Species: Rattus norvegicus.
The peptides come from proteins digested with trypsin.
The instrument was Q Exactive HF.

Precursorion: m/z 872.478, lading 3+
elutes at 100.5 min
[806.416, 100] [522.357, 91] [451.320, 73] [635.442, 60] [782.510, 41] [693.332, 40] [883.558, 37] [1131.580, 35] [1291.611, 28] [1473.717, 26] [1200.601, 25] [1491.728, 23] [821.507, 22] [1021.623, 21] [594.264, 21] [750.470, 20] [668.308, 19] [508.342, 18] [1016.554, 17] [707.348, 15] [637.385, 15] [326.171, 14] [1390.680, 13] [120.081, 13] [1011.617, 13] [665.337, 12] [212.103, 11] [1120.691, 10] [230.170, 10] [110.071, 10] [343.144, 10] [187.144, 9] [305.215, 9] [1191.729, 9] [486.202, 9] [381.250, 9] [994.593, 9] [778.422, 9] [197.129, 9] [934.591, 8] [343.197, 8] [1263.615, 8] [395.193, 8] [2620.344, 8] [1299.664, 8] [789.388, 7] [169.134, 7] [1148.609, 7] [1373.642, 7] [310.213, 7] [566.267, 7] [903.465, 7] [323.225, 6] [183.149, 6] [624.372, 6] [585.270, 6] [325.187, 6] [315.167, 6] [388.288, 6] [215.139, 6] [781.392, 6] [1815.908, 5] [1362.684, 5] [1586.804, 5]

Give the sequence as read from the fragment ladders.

Given a precursor m/z of 872.478 and a charge of 3+, the neutral mass equals 2614.412 Da.

Reading from the C-terminal end, the y series starts at water plus a proton (19.018):
y1 451.320: +432.302 = K(+304.21)
y2 522.357: +71.037 = A
y3 635.442: +113.085 = L/I
y4 782.510: +147.068 = F
y5 883.558: +101.048 = T
y6 1011.617: +128.059 = Q
The whole peptide (MH+) lies 1603.80 above the last y ion, matching a gap, not read here

Take a proton (1.007) as the start and read the b series from the N-terminus:
b? 594.264: +593.257 = a gap, not read here
b? 693.332: +99.068 = V
b? 806.416: +113.084 = L/I
b? 903.465: +97.049 = P
b? 1016.554: +113.089 = L/I
b? 1131.580: +115.026 = D
b? 1291.611: +160.031 = C(+57.02)
b? 1390.680: +99.069 = V
b? 1491.728: +101.048 = T

Between the cleavages of b 1491.728 and y 1011.617, by the precursor mass: 113.08 = L/I

Together the steps give [593.257]VLPLDC(cam)VTLQTFLAK(tmtpro), with each open stretch written as its mass. Any L could be I.

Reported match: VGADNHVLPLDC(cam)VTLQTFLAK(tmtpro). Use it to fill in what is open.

- VGADNH: calculated 593.256, observed 593.257
Whole peptide: calculated 2614.411 Da, measured 2614.412.

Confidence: confident
Fragment assignments: 110.071 (imm(H)), 120.081 (imm(F)), 187.144 (internal-TL-CO), 197.129 (internal-TL-H2O), 215.139 (internal-TL), 305.215 (cleaved tag), 310.213 (internal-VLP), 325.187 (internal-TLQ-H2O), 326.171 (internal-PLD), 343.197 (internal-TLQ), 451.320 (y1), 486.202 (internal-PLDC(cam)), 522.357 (y2), 566.267 (a6), 585.270 (internal-PLDC(cam)V), 594.264 (b6), 635.442 (y3), 665.337 (a7), 693.332 (b7), 778.422 (a8), 782.510 (y4), 789.388 (b8-NH3), 806.416 (b8), 883.558 (y5), 903.465 (b9), 994.593 (y6-NH3), 1011.617 (y6), 1016.554 (b10), 1131.580 (b11), 1263.615 (a12), 1291.611 (b12), 1362.684 (a13), 1373.642 (b13-NH3), 1390.680 (b13), 1473.717 (b14-H2O), 1491.728 (b14), 1586.804 (b15-H2O), 1815.908 (b17-H2O)